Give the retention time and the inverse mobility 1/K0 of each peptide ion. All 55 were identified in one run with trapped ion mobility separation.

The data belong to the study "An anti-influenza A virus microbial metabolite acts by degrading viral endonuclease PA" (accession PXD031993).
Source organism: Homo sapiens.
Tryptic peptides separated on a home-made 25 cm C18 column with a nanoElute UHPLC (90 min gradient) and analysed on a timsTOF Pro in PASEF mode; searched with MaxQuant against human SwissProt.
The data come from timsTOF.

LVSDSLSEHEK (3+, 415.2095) RT 11.9 min; 1/K0 = 0.777
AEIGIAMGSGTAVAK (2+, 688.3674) RT 37.9 min; 1/K0 = 1.070
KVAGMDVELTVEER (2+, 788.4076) RT 38.7 min; 1/K0 = 1.065
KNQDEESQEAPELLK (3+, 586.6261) RT 22.7 min; 1/K0 = 0.917
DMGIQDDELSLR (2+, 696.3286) RT 49.0 min; 1/K0 = 1.000
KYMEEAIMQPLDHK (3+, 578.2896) RT 34.2 min; 1/K0 = 0.863
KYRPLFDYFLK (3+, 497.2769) RT 57.0 min; 1/K0 = 0.840
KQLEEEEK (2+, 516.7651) RT 6.5 min; 1/K0 = 0.874
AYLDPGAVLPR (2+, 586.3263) RT 65.0 min; 1/K0 = 0.938
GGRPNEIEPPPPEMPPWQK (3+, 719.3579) RT 45.1 min; 1/K0 = 0.842
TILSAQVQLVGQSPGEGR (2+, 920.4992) RT 50.0 min; 1/K0 = 1.127
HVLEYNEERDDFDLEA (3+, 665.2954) RT 44.3 min; 1/K0 = 0.865
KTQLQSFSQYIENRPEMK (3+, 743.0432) RT 43.3 min; 1/K0 = 0.966
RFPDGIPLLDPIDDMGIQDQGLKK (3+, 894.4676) RT 77.5 min; 1/K0 = 0.995
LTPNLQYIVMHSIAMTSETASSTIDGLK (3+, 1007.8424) RT 89.3 min; 1/K0 = 1.101
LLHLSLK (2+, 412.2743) RT 33.6 min; 1/K0 = 0.802
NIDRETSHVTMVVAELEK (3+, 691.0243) RT 46.0 min; 1/K0 = 0.904
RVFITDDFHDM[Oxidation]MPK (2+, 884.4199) RT 38.1 min; 1/K0 = 1.145
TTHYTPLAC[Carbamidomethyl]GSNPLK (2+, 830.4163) RT 28.3 min; 1/K0 = 1.067
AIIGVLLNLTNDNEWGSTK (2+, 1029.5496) RT 84.0 min; 1/K0 = 1.276
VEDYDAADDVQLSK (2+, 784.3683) RT 29.8 min; 1/K0 = 1.037
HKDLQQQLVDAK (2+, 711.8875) RT 14.3 min; 1/K0 = 1.004
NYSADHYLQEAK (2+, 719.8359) RT 20.5 min; 1/K0 = 1.019
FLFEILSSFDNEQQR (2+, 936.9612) RT 85.4 min; 1/K0 = 1.140
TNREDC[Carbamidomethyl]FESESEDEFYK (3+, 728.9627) RT 31.5 min; 1/K0 = 0.881
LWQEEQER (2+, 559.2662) RT 15.9 min; 1/K0 = 0.898
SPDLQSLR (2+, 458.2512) RT 23.6 min; 1/K0 = 0.811
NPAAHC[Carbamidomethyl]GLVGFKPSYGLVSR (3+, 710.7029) RT 40.6 min; 1/K0 = 0.952
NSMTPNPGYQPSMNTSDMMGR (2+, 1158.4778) RT 42.8 min; 1/K0 = 1.229
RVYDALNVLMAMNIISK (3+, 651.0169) RT 83.6 min; 1/K0 = 0.932
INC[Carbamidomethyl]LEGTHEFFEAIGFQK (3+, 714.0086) RT 69.9 min; 1/K0 = 0.893
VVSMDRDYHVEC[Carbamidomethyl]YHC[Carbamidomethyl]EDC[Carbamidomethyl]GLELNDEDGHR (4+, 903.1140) RT 32.2 min; 1/K0 = 1.053
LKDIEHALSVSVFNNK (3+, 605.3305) RT 47.9 min; 1/K0 = 0.856
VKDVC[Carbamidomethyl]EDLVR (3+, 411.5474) RT 19.1 min; 1/K0 = 0.766
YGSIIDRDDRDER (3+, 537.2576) RT 11.9 min; 1/K0 = 0.816
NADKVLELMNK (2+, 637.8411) RT 34.8 min; 1/K0 = 0.957
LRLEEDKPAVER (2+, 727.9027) RT 15.1 min; 1/K0 = 1.007
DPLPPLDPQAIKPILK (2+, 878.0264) RT 66.6 min; 1/K0 = 1.139
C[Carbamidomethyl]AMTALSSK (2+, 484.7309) RT 15.2 min; 1/K0 = 0.833
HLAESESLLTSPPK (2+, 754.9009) RT 29.5 min; 1/K0 = 1.064
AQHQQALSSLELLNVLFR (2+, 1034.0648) RT 84.3 min; 1/K0 = 1.204
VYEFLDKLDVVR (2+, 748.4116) RT 61.5 min; 1/K0 = 1.062
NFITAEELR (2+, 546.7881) RT 40.7 min; 1/K0 = 0.884
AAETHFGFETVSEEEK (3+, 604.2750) RT 33.7 min; 1/K0 = 0.835
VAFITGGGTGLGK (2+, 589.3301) RT 40.8 min; 1/K0 = 0.914
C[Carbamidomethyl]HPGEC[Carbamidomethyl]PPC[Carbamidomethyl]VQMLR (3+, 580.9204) RT 29.8 min; 1/K0 = 0.796
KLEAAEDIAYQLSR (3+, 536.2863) RT 46.3 min; 1/K0 = 0.850
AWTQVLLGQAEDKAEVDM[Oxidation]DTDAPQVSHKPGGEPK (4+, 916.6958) RT 46.9 min; 1/K0 = 1.071
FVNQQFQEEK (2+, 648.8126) RT 19.0 min; 1/K0 = 0.955
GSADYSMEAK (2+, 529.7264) RT 11.0 min; 1/K0 = 0.856
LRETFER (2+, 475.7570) RT 10.0 min; 1/K0 = 0.843
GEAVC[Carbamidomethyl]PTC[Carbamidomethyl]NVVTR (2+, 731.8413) RT 21.0 min; 1/K0 = 0.979
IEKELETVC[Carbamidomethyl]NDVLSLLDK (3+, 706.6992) RT 82.4 min; 1/K0 = 0.887
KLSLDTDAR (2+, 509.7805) RT 13.8 min; 1/K0 = 0.887
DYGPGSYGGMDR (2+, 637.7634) RT 24.4 min; 1/K0 = 0.923